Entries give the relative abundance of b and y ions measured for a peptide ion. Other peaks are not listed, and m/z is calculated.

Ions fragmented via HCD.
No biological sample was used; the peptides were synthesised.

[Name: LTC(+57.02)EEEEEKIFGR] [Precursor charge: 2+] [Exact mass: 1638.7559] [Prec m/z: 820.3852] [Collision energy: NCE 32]
|M/Z|Height|assignment|
|---|---|---|
|175.119|29|y1|
|215.139|18|b2|
|232.140|37|y2|
|379.209|75|y3|
|492.293|52|y4|
|504.212|6|b4|
|568.783|16|y9++|
|620.388|44|y5|
|704.819|15|b11++|
|713.319|100|y11++|
|749.430|43|y6|
|763.843|82|y12++|
|878.473|53|y7|
|1007.516|71|y8|
|1020.383|3|b8|
|1136.558|72|y9|
|1261.562|4|b10|
|1265.601|54|y10|
|1408.630|5|b11|
|1425.631|41|y11|
|1526.679|4|y12|

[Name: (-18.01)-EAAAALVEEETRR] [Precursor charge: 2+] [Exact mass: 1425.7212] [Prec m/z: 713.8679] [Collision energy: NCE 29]
|M/Z|Height|assignment|
|---|---|---|
|175.119|37|y1|
|254.114|9|b3|
|325.151|62|b4|
|396.188|100|b5|
|432.268|15|y3|
|459.736|7|y7++|
|509.272|45|b6|
|516.278|10|y8++|
|551.796|14|y9++|
|561.310|10|y4|
|587.315|7|y10++|
|608.340|17|b7|
|622.833|6|y11++|
|690.353|11|y5|
|819.396|12|y6|
|918.464|13|y7|
|1031.548|5|y8|
|1252.617|19|b12|

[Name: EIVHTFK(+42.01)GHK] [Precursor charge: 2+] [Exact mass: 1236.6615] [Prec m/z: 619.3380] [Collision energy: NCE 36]
|M/Z|Height|assignment|
|---|---|---|
|147.113|33|y1|
|243.134|57|b2|
|284.172|19|y2|
|341.193|23|y3|
|448.741|45|y7++|
|449.245|10|b7++|
|479.261|11|b4|
|498.275|4|y8++|
|511.299|22|y4|
|546.285|5|b9++|
|580.309|5|b5|
|658.367|39|y5|
|759.415|100|y6|
|896.474|61|y7|
|897.483|16|b7|
|954.504|5|b8|
|995.542|24|y8|